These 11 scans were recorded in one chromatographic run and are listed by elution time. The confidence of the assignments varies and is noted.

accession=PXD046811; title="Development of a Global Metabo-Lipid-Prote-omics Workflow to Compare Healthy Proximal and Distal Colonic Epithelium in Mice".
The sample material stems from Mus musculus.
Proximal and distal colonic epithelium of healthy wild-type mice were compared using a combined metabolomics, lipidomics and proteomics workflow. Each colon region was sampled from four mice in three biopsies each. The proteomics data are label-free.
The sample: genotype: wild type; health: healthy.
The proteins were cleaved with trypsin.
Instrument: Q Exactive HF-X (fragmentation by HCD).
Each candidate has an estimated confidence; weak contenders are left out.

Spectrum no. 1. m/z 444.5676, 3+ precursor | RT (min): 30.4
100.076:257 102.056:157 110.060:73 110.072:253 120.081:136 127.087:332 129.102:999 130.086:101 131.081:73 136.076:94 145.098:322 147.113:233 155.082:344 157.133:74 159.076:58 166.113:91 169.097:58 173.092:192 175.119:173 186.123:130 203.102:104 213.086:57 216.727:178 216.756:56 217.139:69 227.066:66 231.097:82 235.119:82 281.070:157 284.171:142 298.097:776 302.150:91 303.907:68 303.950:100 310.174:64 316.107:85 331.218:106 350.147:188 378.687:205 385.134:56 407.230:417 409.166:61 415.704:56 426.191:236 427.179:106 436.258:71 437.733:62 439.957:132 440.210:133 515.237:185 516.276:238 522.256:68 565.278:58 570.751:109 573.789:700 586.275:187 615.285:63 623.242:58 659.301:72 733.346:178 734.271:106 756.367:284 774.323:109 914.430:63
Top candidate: GKN(deam)C(cam)VAIAADRR
Confidence in the match: uncertain
Labelled peaks: [(573.79, "y10^2"), (516.28, "y9^2"), (175.12, "y1"), (186.12, "b2"), (331.22, "y2"), (166.11, "y2^2"), (231.10, "b4^2"), (436.26, "y8^2"), (169.10, "b2-NH3"), (565.28, "y10-NH3^2")]

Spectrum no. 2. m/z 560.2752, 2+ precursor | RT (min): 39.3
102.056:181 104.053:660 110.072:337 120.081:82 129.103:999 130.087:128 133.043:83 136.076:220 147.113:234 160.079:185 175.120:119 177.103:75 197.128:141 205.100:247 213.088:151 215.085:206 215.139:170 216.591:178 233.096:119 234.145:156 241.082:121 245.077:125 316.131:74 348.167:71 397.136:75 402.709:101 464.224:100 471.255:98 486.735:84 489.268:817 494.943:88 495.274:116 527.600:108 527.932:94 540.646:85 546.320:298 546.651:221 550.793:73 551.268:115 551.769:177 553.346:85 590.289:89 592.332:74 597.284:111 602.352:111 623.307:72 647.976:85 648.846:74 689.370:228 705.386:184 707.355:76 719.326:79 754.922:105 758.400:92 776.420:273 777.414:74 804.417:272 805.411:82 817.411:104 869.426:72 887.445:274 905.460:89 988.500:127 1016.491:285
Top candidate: MTE(-h2o)SSLPSASK
Confidence in the match: uncertain
Alternative assignments: MT(-h2o)ESSLPSASK - outside chance; MTES(-h2o)SLPSASK - outside chance; MTESS(-h2o)LPSASK - outside chance
From protein: Myosin-11 (Myh11, O08638) | Protein positions: 634-644 | Protein's organism: Mus musculus
Labelled peaks for the first candidate: [(129.10, "y1-H2O"), (489.27, "y5"), (104.05, "imm. M"), (887.45, "y9"), (776.42, "y8"), (205.10, "a2"), (147.11, "y1"), (215.09, "b2-H2O"), (234.15, "y2"), (130.09, "y1-NH3"), (988.50, "y10"), (233.10, "b2"), (551.27, "precursor-H2O^2"), (602.35, "y6"), (471.26, "y5-H2O"), (758.40, "y8-H2O"), (316.13, "a3")]

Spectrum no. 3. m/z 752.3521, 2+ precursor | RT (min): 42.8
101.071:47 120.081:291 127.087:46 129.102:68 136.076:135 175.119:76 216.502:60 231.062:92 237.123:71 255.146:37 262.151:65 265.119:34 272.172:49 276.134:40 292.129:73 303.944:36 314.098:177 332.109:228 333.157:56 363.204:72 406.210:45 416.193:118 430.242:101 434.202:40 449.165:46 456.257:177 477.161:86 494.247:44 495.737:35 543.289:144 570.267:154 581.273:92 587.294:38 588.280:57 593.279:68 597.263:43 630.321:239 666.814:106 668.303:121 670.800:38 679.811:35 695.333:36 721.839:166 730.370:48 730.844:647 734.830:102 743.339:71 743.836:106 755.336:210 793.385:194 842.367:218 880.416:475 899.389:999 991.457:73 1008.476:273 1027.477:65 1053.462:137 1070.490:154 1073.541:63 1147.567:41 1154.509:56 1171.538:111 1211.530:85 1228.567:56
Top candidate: AGFGTK(carb)GSSSSMTSR
Confidence in the match: probable
Mass error: +7.5 ppm | Bond coverage: 11 of 14 | From protein: Desmin (Des, P31001) | Protein positions: 38-52 | Protein's organism: Mus musculus
Labelled peaks: [(899.39, "y9"), (120.08, "imm. F"), (842.37, "y8"), (755.34, "y7"), (1070.49, "y10"), (1053.46, "y10-NH3"), (668.30, "y6"), (416.19, "b5-H2O"), (1171.54, "y11"), (743.84, "precursor-NH3^2"), (581.27, "y5"), (1211.53, "y12-NH3"), (175.12, "y1"), (363.20, "y3"), (743.34, "precursor-H2O^2"), (262.15, "y2"), (588.28, "b6-NH3"), (1154.51, "y11-NH3"), (1228.57, "y12"), (333.16, "b4"), (101.07, "a2"), (406.21, "a5"), (276.13, "b3"), (434.20, "b5"), (587.29, "b6-H2O"), (679.81, "y13-NH3^2")]

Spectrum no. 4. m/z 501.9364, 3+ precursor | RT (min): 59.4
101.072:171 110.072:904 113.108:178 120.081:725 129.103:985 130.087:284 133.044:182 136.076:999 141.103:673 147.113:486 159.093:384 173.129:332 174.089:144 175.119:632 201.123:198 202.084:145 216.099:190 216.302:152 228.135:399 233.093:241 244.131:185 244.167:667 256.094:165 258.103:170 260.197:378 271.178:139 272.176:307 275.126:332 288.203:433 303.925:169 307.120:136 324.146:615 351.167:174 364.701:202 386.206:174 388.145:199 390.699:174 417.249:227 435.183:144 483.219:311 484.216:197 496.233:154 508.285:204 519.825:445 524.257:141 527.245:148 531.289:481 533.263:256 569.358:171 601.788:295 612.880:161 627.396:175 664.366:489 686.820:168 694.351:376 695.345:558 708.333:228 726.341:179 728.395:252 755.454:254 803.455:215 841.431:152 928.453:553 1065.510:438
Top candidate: VSDHSVTLGVTYPK as its M+1 isotope
Confidence in the match: probable
Bond coverage: 5 of 13 | From protein: E3 ubiquitin-protein ligase TRIM65 (Trim65, Q8BFW4) | Protein positions: 393-406 | Protein's organism: Mus musculus
Labelled peaks: [(136.08, "imm. Y"), (129.10, "y1-H2O"), (110.07, "imm. H"), (244.17, "y2"), (664.37, "y6"), (147.11, "y1"), (130.09, "y1-NH3"), (708.33, "b7-H2O"), (508.29, "y4"), (726.34, "b7")]

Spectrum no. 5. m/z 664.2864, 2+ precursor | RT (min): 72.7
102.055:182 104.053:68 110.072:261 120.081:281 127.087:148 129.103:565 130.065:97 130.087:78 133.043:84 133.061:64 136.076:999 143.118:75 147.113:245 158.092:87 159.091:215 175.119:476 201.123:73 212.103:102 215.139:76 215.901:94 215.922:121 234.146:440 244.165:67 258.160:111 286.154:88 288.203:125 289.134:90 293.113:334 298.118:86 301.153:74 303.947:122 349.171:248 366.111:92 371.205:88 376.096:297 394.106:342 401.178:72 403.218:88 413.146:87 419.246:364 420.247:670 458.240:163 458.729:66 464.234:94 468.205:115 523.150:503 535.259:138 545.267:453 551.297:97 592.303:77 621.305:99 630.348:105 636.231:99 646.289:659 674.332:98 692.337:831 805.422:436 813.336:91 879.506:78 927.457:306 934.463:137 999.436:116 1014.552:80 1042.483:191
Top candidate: C(pyrocam)SYELFSSHSK
Confidence in the match: favoured
Labelled peaks: [(136.08, "imm. Y"), (692.34, "y6"), (129.10, "y1-H2O"), (523.15, "b4"), (545.27, "y5"), (234.15, "y2"), (805.42, "y7"), (394.11, "b3"), (293.11, "internal-YE"), (376.10, "b3-H2O"), (120.08, "imm. F"), (110.07, "imm. H"), (147.11, "y1"), (102.06, "imm. E"), (458.24, "y4"), (934.46, "y8"), (636.23, "b5"), (674.33, "y6-H2O"), (366.11, "a3"), (403.22, "y7^2"), (371.21, "y3"), (130.09, "y1-NH3"), (458.73, "y8-H2O^2")]

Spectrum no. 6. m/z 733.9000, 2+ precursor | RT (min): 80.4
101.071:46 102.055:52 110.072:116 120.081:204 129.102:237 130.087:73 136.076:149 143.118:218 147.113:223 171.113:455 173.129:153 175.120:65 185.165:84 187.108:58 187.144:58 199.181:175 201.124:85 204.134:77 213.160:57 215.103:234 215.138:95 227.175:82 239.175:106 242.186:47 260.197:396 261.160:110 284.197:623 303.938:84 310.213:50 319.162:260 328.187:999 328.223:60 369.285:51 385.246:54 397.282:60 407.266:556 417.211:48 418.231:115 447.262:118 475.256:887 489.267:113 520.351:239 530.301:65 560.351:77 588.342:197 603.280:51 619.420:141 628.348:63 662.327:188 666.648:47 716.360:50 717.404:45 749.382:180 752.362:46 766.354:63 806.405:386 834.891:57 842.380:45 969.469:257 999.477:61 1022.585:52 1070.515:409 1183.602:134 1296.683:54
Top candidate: AVLITYGPYAVN(deam)GK
Confidence in the match: secure
Mass error: +2.6 ppm | Bond coverage: 11 of 13 | From protein: Methyltransferase-like 26 (Mettl26, Q9DCS2) | Protein positions: 134-147 | Protein's organism: Mus musculus
Labelled peaks: [(284.20, "b3"), (171.11, "b2"), (1070.52, "y10"), (806.41, "y8"), (319.16, "y3"), (969.47, "y9"), (129.10, "y1-H2O"), (147.11, "y1"), (143.12, "a2"), (749.38, "y7"), (136.08, "imm. Y"), (1183.60, "y11"), (418.23, "y4"), (489.27, "y5"), (204.13, "y2"), (130.09, "y1-NH3"), (397.28, "b4"), (328.22, "internal-LIT"), (187.11, "y2-NH3"), (1296.68, "y12"), (369.29, "a4"), (603.28, "internal-PYAVN(deam)G"), (310.21, "internal-LIT-H2O")]

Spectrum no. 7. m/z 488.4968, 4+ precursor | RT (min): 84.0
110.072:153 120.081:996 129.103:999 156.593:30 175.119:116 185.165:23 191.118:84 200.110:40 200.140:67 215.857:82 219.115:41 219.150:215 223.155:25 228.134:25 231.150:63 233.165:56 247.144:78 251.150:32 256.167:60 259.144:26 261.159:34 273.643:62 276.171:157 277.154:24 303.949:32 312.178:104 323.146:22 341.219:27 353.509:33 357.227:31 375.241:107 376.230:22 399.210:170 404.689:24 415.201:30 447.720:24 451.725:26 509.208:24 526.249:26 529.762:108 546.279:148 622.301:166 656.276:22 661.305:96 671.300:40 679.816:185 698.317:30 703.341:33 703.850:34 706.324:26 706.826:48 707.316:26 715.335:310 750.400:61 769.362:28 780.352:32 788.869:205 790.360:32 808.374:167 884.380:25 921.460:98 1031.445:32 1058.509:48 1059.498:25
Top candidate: FKVFAN(deam)GQHLFDFSHR
Confidence in the match: secure
Mass error: +2.3 ppm | Bond coverage: 14 of 15 | From protein: Galectin-4 (Lgals4, Q8K419) | Protein positions: 288-303 | Protein's organism: Mus musculus
Labelled peaks: [(120.08, "imm. F"), (715.34, "y12^2"), (219.15, "internal-VF-CO"), (788.87, "y13^2"), (679.82, "y11^2"), (399.21, "y3"), (808.37, "y6"), (622.30, "y10^2"), (276.17, "b2"), (110.07, "imm. H"), (546.28, "y4"), (175.12, "y1"), (529.76, "y8^2"), (375.24, "b3"), (312.18, "y2"), (921.46, "y7"), (661.31, "y5"), (191.12, "internal-FA-CO"), (247.14, "internal-VF"), (273.64, "y4^2"), (233.17, "internal-LF-CO"), (706.83, "y12-NH3^2"), (1058.51, "y8"), (219.12, "internal-FA"), (671.30, "y11-NH3^2"), (200.11, "y3^2"), (261.16, "internal-LF"), (353.51, "y8^3"), (780.35, "y13-NH3^2"), (790.36, "y6-H2O"), (251.15, "internal-HL"), (357.23, "b3-H2O"), (415.20, "y10^3"), (156.59, "y2^2"), (526.25, "y13^3"), (706.32, "y12-H2O^2"), (259.14, "b2-NH3"), (451.73, "y15^4"), (223.16, "internal-HL-CO"), (404.69, "y6^2"), (323.15, "internal-GQH")]

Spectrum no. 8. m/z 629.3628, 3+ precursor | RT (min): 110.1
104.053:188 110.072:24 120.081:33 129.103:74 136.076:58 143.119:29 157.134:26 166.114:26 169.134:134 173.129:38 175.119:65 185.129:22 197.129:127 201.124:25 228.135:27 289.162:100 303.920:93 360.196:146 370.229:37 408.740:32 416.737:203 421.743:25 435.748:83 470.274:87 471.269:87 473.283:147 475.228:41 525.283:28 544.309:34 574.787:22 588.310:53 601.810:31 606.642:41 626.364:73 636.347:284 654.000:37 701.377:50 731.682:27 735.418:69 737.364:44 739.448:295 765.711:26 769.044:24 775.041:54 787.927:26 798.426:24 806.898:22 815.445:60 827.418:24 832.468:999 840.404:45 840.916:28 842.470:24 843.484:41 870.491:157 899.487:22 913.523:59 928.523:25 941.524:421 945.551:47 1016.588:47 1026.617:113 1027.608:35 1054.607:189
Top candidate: VRVN(deam)GVLMALPVYLAGGR
Confidence in the match: probable
Mass error: +3.1 ppm | Bond coverage: 13 of 17 | From protein: Mucin-2 (Fcgbp, E9Q9C6) | Protein positions: 1334-1351 | Protein's organism: Mus musculus
Labelled peaks: [(832.47, "y8"), (941.52, "b9"), (739.45, "b7"), (636.35, "y6"), (416.74, "y8^2"), (1054.61, "b10"), (104.05, "imm. M"), (870.49, "b8"), (473.28, "y5"), (360.20, "y4"), (169.13, "internal-PV-CO"), (197.13, "internal-PV"), (1026.62, "a10"), (289.16, "y3"), (470.27, "b4"), (471.27, "b9^2"), (435.75, "b8^2"), (626.36, "b6"), (735.42, "y7"), (175.12, "y1"), (815.45, "y8-NH3"), (136.08, "imm. Y"), (1016.59, "y10"), (945.55, "y9"), (370.23, "b7^2"), (544.31, "y16^3"), (157.13, "internal-AL-CO"), (928.52, "y9-NH3"), (185.13, "internal-AL")]

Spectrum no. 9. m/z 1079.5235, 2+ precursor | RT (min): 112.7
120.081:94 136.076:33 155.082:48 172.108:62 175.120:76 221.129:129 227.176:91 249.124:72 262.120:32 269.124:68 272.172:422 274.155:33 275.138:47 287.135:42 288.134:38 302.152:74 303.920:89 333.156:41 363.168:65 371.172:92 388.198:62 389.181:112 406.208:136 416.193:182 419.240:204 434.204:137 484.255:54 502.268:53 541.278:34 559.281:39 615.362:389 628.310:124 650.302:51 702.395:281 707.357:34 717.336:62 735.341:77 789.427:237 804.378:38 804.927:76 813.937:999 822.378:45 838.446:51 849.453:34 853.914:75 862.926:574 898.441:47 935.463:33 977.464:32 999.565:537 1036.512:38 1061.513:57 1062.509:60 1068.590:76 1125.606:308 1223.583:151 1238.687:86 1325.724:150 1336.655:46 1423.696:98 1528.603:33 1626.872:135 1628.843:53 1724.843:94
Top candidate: TFGGAPGFSLGS(ph)PLSSPVFPR
Confidence in the match: secure
Mass error: +1.3 ppm | Bond coverage: 13 of 20 | From protein: Desmin (Des, P31001) | Protein positions: 17-37 | Protein's organism: Mus musculus
Labelled peaks: [(813.94, "y16-H3PO4^2"), (862.93, "y16^2"), (999.57, "y9"), (272.17, "y2"), (615.36, "y5"), (1125.61, "y11-H3PO4"), (702.40, "y6"), (789.43, "y7"), (419.24, "y3"), (416.19, "b5-H2O"), (1223.58, "y11"), (1325.72, "y13-H3PO4"), (434.20, "b5"), (406.21, "a5"), (1626.87, "y16-H3PO4"), (221.13, "a2"), (389.18, "internal-PGFS"), (1423.70, "y13"), (1724.84, "y16"), (120.08, "imm. F"), (1238.69, "y12-H3PO4"), (735.34, "b8"), (1068.59, "y10-H3PO4"), (175.12, "y1"), (853.91, "y16-H2O^2"), (302.15, "internal-PGF"), (249.12, "b2"), (363.17, "b4"), (717.34, "b8-H2O"), (1062.51, "b12-H3PO4 isotope"), (1061.51, "b12-H3PO4"), (502.27, "internal-PGFSL"), (155.08, "internal-PG"), (898.44, "y17^2"), (822.38, "b9"), (333.16, "internal-FGGA"), (288.13, "b3-H2O"), (849.45, "y17-H3PO4^2"), (935.46, "b10"), (262.12, "internal-FGG")]

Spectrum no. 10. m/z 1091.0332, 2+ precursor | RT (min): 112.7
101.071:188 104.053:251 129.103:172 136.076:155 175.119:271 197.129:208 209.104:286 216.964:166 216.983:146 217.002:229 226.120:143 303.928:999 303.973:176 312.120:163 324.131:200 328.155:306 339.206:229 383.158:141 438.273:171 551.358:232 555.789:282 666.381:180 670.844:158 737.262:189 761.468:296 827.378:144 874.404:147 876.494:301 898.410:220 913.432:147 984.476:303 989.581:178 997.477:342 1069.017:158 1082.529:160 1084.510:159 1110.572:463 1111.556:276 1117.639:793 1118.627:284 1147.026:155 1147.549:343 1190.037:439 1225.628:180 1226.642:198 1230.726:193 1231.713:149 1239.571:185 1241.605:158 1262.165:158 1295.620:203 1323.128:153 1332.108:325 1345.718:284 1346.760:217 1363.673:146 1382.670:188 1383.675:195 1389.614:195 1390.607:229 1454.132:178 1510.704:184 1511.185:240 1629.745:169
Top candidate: EEADEYVDIGALN(deam)GIFVLGR
Confidence in the match: favoured
Labelled peaks: [(1117.64, "y11"), (876.49, "y8"), (761.47, "y7"), (175.12, "y1"), (1230.73, "y12"), (737.26, "b6"), (989.58, "y9"), (312.12, "b3-H2O"), (1082.53, "precursor-NH3^2"), (136.08, "imm. Y")]

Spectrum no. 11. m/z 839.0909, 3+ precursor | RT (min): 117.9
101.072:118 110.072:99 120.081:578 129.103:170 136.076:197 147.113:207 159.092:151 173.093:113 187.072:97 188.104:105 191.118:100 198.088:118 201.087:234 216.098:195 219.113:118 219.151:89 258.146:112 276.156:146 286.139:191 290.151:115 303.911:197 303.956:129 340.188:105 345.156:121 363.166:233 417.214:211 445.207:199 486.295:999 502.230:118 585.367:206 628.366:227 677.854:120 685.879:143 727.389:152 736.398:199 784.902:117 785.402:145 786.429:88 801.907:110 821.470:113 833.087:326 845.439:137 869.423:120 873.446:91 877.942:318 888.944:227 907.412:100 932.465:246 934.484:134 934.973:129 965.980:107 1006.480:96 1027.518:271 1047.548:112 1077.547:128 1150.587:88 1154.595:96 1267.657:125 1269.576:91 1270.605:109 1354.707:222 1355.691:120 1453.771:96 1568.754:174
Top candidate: QSFVGEIWDVSLW(diox)DHVVPLEK
Confidence in the match: probable
Mass error: +3.1 ppm | Bond coverage: 13 of 20 | From protein: Mucosal pentraxin (Mptx1, Q8R1M8) | Protein positions: 167-187 | Protein's organism: Mus musculus
Labelled peaks: [(486.30, "y4"), (120.08, "imm. F"), (833.09, "precursor-H2O^3"), (877.94, "y14^2"), (1027.52, "y17^2"), (363.17, "b3"), (1354.71, "y11"), (147.11, "y1"), (585.37, "y5"), (445.21, "b4-NH3"), (216.10, "b2"), (286.14, "internal-VGE"), (129.10, "y1-H2O"), (727.39, "y12^2"), (159.09, "imm. W"), (276.16, "y2"), (785.40, "y13^2 isotope"), (934.48, "y15^2"), (345.16, "b3-H2O"), (869.42, "y14-NH3^2"), (677.85, "y11^2"), (198.09, "b2-H2O"), (101.07, "a1"), (502.23, "b5-NH3"), (784.90, "y13^2"), (258.15, "y2-H2O"), (340.19, "internal-PLE"), (188.10, "a2"), (907.41, "b15-H2O^2"), (110.07, "imm. H"), (187.07, "internal-GE"), (1154.60, "y9"), (1453.77, "y12"), (1006.48, "b17-H2O^2"), (1150.59, "y19^2")]